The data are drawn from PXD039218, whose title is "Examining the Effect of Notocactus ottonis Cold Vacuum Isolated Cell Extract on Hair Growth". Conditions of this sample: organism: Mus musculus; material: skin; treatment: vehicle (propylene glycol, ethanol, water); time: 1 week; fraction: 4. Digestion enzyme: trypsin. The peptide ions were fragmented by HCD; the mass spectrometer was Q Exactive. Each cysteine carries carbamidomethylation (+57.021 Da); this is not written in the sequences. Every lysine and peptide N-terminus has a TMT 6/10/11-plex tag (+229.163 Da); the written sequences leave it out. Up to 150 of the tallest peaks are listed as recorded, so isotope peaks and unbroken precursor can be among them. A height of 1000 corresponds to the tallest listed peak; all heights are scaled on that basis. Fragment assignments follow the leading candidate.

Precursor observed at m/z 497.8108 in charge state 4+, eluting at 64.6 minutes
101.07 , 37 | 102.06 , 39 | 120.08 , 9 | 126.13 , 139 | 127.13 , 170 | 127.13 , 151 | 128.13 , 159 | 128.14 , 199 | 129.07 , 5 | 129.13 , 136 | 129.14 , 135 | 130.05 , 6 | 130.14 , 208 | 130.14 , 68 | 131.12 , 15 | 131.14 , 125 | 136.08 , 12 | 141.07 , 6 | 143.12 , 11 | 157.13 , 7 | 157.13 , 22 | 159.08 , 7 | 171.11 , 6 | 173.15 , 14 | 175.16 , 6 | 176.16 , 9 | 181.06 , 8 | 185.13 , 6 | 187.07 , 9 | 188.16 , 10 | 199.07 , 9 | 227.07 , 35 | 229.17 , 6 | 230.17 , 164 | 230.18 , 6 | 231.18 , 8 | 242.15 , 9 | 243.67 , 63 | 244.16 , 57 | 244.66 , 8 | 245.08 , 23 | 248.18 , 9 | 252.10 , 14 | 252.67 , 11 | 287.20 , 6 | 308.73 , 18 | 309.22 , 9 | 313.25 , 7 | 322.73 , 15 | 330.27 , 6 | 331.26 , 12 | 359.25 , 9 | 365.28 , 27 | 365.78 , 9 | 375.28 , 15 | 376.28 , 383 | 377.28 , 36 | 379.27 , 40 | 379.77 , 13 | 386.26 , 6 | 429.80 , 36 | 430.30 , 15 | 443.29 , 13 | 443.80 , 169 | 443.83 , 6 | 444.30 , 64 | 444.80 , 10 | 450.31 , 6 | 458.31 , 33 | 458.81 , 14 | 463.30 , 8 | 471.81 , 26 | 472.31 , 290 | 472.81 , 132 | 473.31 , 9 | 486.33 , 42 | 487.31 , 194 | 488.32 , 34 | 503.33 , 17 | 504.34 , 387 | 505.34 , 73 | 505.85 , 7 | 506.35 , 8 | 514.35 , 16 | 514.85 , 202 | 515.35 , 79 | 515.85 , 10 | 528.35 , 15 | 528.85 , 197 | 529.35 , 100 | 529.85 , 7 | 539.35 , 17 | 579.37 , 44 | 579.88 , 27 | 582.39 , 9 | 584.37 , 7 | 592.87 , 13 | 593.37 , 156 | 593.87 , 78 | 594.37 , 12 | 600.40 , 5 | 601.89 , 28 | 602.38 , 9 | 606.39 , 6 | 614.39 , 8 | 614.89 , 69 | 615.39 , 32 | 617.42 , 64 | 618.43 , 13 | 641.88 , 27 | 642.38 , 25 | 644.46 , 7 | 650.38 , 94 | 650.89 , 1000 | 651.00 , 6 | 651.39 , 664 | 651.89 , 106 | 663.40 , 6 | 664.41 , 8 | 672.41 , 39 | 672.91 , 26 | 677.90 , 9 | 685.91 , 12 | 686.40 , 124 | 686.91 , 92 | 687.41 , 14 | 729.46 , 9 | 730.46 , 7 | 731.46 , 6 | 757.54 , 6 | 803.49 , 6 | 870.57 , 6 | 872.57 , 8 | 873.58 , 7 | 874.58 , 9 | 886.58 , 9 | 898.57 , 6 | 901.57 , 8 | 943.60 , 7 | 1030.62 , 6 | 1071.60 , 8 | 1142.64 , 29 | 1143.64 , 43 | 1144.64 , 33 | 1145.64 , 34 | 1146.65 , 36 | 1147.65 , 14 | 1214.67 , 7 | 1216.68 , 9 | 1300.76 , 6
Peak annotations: 101.07: imm(Q), 102.06: imm(E), 126.13: tag reporter, 127.13: tag reporter, 127.13: tag reporter, 128.13: tag reporter, 128.14: tag reporter, 129.13: tag reporter, 129.14: tag reporter, 130.14: tag reporter, 130.14: tag reporter, 131.14: tag reporter, 143.12: internal GL-28, 157.13: internal AL-28, 159.08: internal EG-28, 171.11: internal GL, 185.13: internal AL, 187.07: internal EG, 227.07: internal ED-18, 230.17: intact tag, 231.18: intact tag iso1, 242.15: internal LQ, 244.16: y2-17^2, 244.66: y2-17^2 iso1, 245.08: internal ED, 252.67: y2^2, 287.20: b1, 309.22: y3^2, 322.73: b2^2, 359.25: y1-17, 376.28: y1, 377.28: y1 iso1, 379.27: b3^2, 379.77: b3^2 iso1, 443.80: b4^2, 444.30: b4^2 iso1, 444.80: b4^2 iso2, 463.30: b5-18^2, 472.31: b5^2, 472.81: b5^2 iso1, 473.31: b5^2 iso2, 486.33: y2-18, 487.31: y2-17, 488.32: y2-17 iso1, 504.34: y2, 505.34: y2 iso1, 506.35: y2 iso2, 528.85: b6^2, 529.35: b6^2 iso1, 529.85: b6^2 iso2, 584.37: b7-18^2, 593.37: b7^2, 593.87: b7^2 iso1, 594.37: b7^2 iso2, 617.42: y3, 618.43: y3 iso1, 641.88: b8-18^2, 642.38: b8-18^2 iso1, 644.46: b2, 650.89: b8^2, 651.39: b8^2 iso1, 651.89: b8^2 iso2, 686.40: b9^2, 686.91: b9^2 iso1, 687.41: b9^2 iso2, 757.54: b3, 803.49: y5, 886.58: b4, 943.60: b5, 1300.76: b8
Call: GKLEGLEDALQK (prob. 0.99)
Elemental formula: C80[13C]12H157N18[15N]3O26 | Theoretical neutral mass: 1987.1922 Da | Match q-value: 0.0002 | Observed mass: 1987.214 Da